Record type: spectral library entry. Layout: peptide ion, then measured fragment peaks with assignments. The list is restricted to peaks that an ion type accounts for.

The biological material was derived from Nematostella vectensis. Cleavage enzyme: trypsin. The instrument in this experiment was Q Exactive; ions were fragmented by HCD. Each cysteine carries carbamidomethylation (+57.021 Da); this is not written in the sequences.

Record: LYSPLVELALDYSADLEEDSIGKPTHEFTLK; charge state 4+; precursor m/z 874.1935
243.1337 12 int(EL)
249.1597 100 a2
251.1024 31 int(YS)
274.1030 13 int(SAD)
277.1546 54 b2
298.1759 24 int(SPL)
300.1548 20 int(ALD)
310.2123 20 int(PLV)
314.1710 9 int(ELA)
342.2016 10 int(LVE)
361.2449 11 y3
364.1865 27 b3
397.2448 15 int(SPLV)
413.2400 11 int(VELA)
439.2549 26 int(PLVE)
552.3397 16 int(PLVEL)
574.3232 11 b5
623.3760 23 int(PLVELA)
673.3900 21 b6
679.3807 13 y12++
736.8913 11 y13++
784.4305 12 b7-H2O
801.4113 28 y14++
802.4329 43 b7
865.9321 40 y15++
915.5218 15 b8
922.4738 45 y16++
968.5464 13 b9-H2O
971.4811 9 y17-NH3++
972.5127 85 y8
979.9872 68 y17++
986.5566 25 b9
1015.5073 76 y18++
1050.0157 13 y19-H2O++
1059.0228 99 y19++
1100.6138 13 y9
1140.5546 66 y20++
1157.6299 48 y10
1189.0671 9 y21-H2O++
1189.5712 15 y21-H2O++ 13C
1198.0699 92 y21++
1214.6624 12 b11
1254.6165 50 y22++
1290.1366 43 y23++
1346.6735 14 y24++
1357.7429 19 y12
1411.1941 16 y25++
1460.7258 10 y26++
1472.7767 12 y13
Probability: 99%

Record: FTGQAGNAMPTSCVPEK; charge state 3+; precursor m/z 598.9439
129.1023 35 y1-H2O
130.0867 10 y1-NH3
147.1127 19 y1
171.1128 27 int(PT-CO)
172.0717 13 int(GN)
186.0880 15 int(GQ)
199.1079 10 int(PT)
221.1286 44 a2
231.1144 14 b2-H2O
243.1097 10 int(AGN)
249.1235 29 b2
287.1351 8 int(TGQ)
373.2080 53 y3
446.1693 12 int(PTSC)
459.2242 41 y8++
545.2394 26 b6-NH3
659.2811 11 b7-NH3
676.3042 14 b7
719.3384 28 y6
729.3318 16 b8-H2O
730.3149 17 b8-NH3
747.3418 29 b8
820.3882 21 y7
899.4210 17 y8-H2O
917.4384 100 y8
Probability: 99%

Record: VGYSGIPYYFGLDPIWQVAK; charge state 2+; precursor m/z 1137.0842
159.0916 6 immonium W
218.1505 4 y2
233.1282 13 int(PY-CO)
258.1445 7 int(SGI)
261.1233 18 int(PY)
308.1223 6 int(GYS)
317.2187 5 y3
365.1451 6 int(GYSG)
424.1871 20 int(PYY)
427.2634 4 y4-H2O
436.2179 23 a5
445.2759 5 y4
446.2049 7 b5-H2O
464.2140 31 b5
525.2833 5 int(PIWQ)
549.3034 49 a6
559.2828 15 b6-H2O
571.2528 4 int(PYYF)
577.2993 21 b6
624.3519 12 int(PIWQV)
631.3553 17 y5
741.3630 4 int(PYYFGL)
841.4926 91 y7
848.9467 10 y14++
956.5181 17 y8
1126.6215 21 y10
1436.7670 11 y12
1696.8706 100 y14
Probability: 99%

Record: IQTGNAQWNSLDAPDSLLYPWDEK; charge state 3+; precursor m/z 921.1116
201.1234 6 int(SL)
213.0868 13 int(PD)
225.1235 3 b2-NH3
242.1499 12 b2
258.1455 6 y2-H2O
276.1559 8 y2
282.1086 18 int(PDS-H2O)
300.1194 17 int(PDS)
316.1509 5 int(SLD)
343.1976 3 b3
391.1825 12 y3
399.1660 12 int(PWD)
413.2054 6 int(PDSL)
430.1913 4 int(NSLD)
526.2880 5 int(PDSLL)
528.2076 9 int(PWDE)
562.2321 4 int(YPWD)
568.2767 4 b6-NH3
577.2609 7 y4
585.2986 6 b6
656.3022 7 y5-H2O
674.3141 100 y5
681.8307 6 y11++
689.3517 5 int(PDSLLY)
695.3445 4 b7-H2O
696.3337 8 b7-NH3
713.3593 9 b7
819.3643 5 y6-H2O
837.3765 47 y6
882.4108 6 b8-NH3
899.4360 6 b8
950.4607 22 y7
1013.4714 4 b9
1063.5503 4 y8
1082.4962 4 b10-H2O
1083.4934 5 b10-NH3
1100.5109 3 b10
1150.5780 8 y9
1265.6086 6 y10
1328.6250 4 b12
1362.6589 21 y11
1381.6447 4 b13-H2O
1382.6346 7 b13-NH3
1399.6567 9 b13
1433.6956 4 y12
1548.7252 5 y13
Probability: 99%

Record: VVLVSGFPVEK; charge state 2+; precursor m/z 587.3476
84.0450 9 immonium E-H2O
84.0813 12 immonium K-NH3
86.0970 100 immonium L/I
102.0555 4 immonium E
120.0811 21 immonium F
129.1024 23 y1-H2O
130.0864 7 y1-NH3
147.1128 11 y1
169.1329 4 int(PV-CO)
171.1493 69 a2
185.1649 29 int(VL-CO)
197.1284 6 int(PV)
199.1441 72 b2
201.1238 4 int(VE-CO)
213.1602 13 int(VL)
229.1181 3 int(VE)
258.1447 8 y2-H2O
276.1551 7 y2
312.2278 25 b3
326.1701 8 int(PVE)
472.2765 38 y4
676.3665 8 y6
763.3982 41 y7
862.4654 18 y8
975.5502 19 y9
Probability: 99%

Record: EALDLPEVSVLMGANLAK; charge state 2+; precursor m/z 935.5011
129.1025 20 y1-H2O
130.0864 11 y1-NH3
147.1130 17 y1
201.0869 23 b2
201.1233 11 y2-NH3
296.1606 17 b3-H2O
300.1555 11 int(ALD)
326.1713 12 int(DLP)
411.1859 30 b4-H2O
429.1983 45 b4
514.2875 10 a5
542.2829 12 b5
664.8685 12 y13++
704.3804 13 y7
817.4575 17 y8
1003.5593 25 y10
1102.6210 9 y11
1328.7246 100 y13
Probability: 99%